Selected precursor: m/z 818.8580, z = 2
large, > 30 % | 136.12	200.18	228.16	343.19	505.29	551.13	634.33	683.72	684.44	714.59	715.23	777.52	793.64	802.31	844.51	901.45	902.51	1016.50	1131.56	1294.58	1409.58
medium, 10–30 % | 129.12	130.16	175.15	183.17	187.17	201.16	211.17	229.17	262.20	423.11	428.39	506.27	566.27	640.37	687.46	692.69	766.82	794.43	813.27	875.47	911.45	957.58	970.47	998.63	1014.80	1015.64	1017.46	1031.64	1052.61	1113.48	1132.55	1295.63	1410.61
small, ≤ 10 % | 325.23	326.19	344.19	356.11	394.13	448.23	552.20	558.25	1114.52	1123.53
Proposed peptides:
  NLDYDDGPLEGGESR (99%)
PTMs: none; Elemental formula: C67H101N19O29; Error: +0.1 ppm; Cleavages seen: 11 of 14; Taxon: Mus musculus; Observed mass: 1635.701 Da; Residues the ladder does not order: N1-L2, P8-L9, G12-E13
Labelled peaks:
| m/z | ion |
|---|---|
| 175.15 | y1 |
| 262.20 | y2 |
| 448.23 | y4 |
| 505.29 | y5 |
| 634.33 | y6 |
| 844.51 | y8 |
| 901.45 | y9 |
| 1016.50 | y10 |
| 1131.56 | y11 |
| 566.27 | y11++ |
| 1294.58 | y12 |
| 1409.58 | y13 |
| 228.16 | b2 |
| 343.19 | b3 |
| 506.27 | b4 |
| 1132.55 | b10 |
| 1113.48 | y11-H2O |
| 211.17 | b2-NH3 |
| 325.23 | b3-H2O |
| 326.19 | b3-NH3 |
| 200.18 | a2 |
| 136.12 | imm. Y |
| 902.51 | y9 M+1 |
| 1017.46 | y10 M+1 |
| 1295.63 | y12 M+1 |
| 1410.61 | y13 M+1 |

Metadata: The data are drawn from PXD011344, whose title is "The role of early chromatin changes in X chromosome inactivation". This one is from Mus musculus. Sample conditions: strain: TX1072 female embryonic stem cell line or derived clone; material: embryonic stem cell nuclear extract; extract: anti-FLAG immunoprecipitation, on-bead digest. Digest: trypsin. The mass spectrometer used was Orbitrap Fusion, with HCD as the fragmentation method. Low-resolution MS/MS; allow 0.5 m/z on fragment masses.